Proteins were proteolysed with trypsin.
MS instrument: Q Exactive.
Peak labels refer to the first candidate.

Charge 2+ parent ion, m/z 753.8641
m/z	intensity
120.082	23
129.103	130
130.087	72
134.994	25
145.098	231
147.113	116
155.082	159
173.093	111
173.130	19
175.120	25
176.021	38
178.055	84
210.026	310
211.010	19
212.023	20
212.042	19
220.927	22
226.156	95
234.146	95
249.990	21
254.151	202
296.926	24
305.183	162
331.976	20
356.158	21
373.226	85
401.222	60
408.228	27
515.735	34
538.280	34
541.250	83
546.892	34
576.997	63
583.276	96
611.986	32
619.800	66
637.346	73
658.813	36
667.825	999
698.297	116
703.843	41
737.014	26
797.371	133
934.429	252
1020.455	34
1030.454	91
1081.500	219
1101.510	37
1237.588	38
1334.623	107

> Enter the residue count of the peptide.
A total of 14 residues.

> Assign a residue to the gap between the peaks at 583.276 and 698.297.
Between the peaks lies a gap of 115.021, matching aspartate (D), for which the residue mass is 115.027.

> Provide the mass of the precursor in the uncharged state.
1505.714 Da, calculated as (m/z − 1.00728) × 2.

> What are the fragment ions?
667.825 y12++; 934.429 y8; 145.098 a2; 1081.500 y9; 254.151 int(PGV); 305.183 y3; 155.082 b2-H2O; 797.371 y7; 129.103 y1-H2O; 147.113 y1; 698.297 y6; 173.093 b2; 583.276 y5; 234.146 y2; 541.250 y9++; 637.346 int(PGVFHV); 130.087 y1-NH3; 401.222 int(PGVF); 1237.588 y11; 658.813 y12-H2O++; 538.280 int(PGVFH); 408.228 b5-H2O; 120.082 imm. F

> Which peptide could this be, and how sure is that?
TAPGVFHVDYDASK
Assignment confidence: high, 99%

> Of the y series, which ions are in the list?
y1, y2, y3, y5, y6, y7, y8, y9, y11 and y12.

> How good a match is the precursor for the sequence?
Calc. m/z 753.8648, error -0.9 ppm.